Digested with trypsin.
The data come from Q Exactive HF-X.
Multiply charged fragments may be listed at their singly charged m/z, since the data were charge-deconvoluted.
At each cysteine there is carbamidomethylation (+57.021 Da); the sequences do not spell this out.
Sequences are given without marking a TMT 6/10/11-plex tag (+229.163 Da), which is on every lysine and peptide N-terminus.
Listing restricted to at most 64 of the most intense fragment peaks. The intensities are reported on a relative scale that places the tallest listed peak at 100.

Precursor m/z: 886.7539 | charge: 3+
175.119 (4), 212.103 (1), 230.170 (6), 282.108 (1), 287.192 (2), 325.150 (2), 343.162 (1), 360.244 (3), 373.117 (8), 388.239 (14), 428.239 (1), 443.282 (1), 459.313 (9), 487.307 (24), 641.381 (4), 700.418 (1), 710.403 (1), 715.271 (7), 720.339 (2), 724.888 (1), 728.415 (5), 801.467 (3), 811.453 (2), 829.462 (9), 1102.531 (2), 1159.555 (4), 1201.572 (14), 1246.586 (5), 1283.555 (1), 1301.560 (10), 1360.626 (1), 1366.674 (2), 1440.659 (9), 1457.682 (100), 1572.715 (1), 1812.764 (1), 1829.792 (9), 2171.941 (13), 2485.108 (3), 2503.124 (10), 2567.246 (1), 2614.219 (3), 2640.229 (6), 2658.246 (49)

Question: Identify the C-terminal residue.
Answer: R (arginine).

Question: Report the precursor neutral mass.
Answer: It is 2657.240 Da, since (m/z − 1.00728) × 3 gives that value.

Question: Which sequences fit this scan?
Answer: GTVPGSTPCDPNSGSCYCKR
Confidence: 99%

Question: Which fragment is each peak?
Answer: 175.119 -> y1 | 428.239 -> y4^2 | 1102.531 -> y6 | 1159.555 -> y7 | 1246.586 -> y8 | 1360.626 -> y9 | 1457.682 -> y10 | 1572.715 -> y11 | 1829.792 -> y13 | 2171.941 -> y17 | 287.192 -> b1 | 388.239 -> b2 | 487.307 -> b3 | 641.381 -> b5 | 728.415 -> b6 | 829.462 -> b7 | 1201.572 -> b10 | 1440.659 -> y10-17 | 720.339 -> y10-18^2 | 1812.764 -> y13-17 | 710.403 -> b6-18 | 811.453 -> b7-18 | 360.244 -> a2 | 459.313 -> a3 | 700.418 -> a6 | 801.467 -> a7 | 2658.246 -> precursor | 212.103 -> int(PN) | 343.162 -> int(PGST) | 373.117 -> int(PCD) | 230.170 -> tag ion

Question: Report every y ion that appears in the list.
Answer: y1, y4, y6, y7, y8, y9, y10, y11, y13 and y17.

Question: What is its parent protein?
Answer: Laminin subunit beta-2 (LAMB2, P55268), residues 476 to 495.

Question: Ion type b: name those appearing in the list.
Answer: b1, b2, b3, b5, b6, b7 and b10.